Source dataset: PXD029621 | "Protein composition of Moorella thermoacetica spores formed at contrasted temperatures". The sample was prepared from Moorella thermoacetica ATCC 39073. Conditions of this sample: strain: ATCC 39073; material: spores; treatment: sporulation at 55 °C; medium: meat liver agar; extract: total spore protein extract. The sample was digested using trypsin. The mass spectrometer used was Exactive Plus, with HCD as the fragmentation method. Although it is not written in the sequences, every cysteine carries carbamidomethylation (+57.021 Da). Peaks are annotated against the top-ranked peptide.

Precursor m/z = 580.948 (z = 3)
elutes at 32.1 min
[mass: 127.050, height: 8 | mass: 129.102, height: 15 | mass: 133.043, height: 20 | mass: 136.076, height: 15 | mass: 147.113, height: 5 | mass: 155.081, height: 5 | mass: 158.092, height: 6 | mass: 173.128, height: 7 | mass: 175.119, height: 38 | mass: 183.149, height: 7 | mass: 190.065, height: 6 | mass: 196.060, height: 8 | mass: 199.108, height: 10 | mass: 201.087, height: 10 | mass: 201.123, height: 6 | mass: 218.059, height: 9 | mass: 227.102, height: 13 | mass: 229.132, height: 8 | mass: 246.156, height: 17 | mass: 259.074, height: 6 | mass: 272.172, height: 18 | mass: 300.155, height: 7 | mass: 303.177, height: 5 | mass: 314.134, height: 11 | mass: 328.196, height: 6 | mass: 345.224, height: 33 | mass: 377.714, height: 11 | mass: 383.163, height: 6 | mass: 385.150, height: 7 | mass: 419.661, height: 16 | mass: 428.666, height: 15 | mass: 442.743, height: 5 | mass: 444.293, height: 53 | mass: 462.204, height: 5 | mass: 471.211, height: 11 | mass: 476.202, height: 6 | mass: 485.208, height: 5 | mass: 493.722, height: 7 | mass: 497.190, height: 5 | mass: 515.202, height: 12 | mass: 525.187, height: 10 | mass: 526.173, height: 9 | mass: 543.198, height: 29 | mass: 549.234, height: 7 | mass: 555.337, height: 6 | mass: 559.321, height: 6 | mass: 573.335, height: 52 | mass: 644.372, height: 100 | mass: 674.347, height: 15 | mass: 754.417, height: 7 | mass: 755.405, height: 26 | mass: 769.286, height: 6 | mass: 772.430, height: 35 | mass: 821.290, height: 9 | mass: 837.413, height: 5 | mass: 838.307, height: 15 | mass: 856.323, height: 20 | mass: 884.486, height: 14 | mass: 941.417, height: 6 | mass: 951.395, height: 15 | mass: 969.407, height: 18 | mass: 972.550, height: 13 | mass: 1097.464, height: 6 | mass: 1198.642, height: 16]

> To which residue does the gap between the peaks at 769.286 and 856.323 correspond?
The interval measures 87.037 and matches serine (S), residue mass 87.032.

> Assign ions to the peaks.
a1 133.04; y1-NH3 158.09; internal SL-CO 173.13; y1 175.12; a2 190.07; internal PE-CO 199.11; internal AE 201.09; internal SL 201.12; b2 218.06; internal PE 227.10; y2-NH3 229.13; y2 246.16; internal AEV 300.16; internal PES 314.13; y3-NH3 328.20; y3 345.22; y7-H2O++ 377.71; b7++ 385.15; b8-H2O++ 419.66; b8++ 428.67; y4 444.29; b9-H2O++ 476.20; b9++ 485.21; a5 515.20; b5-H2O 525.19; b5 543.20; b10++ 549.23; y5 573.34; y6 644.37; y7-H2O 754.42; y7-NH3 755.41; b7 769.29; y7 772.43; b8-H2O 838.31; b8 856.32; a9 941.42; b9-H2O 951.40; b9 969.41; y9 972.55; b10 1097.46; y11 1198.64

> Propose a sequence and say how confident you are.
CGSTHPESLQAEVVAR
Assignment confidence: almost certain

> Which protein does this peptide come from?
Phosphoglucosamine mutase (glmM, Q2RGA6), residues 216 to 231 (not unique: other genes encoding it, 1).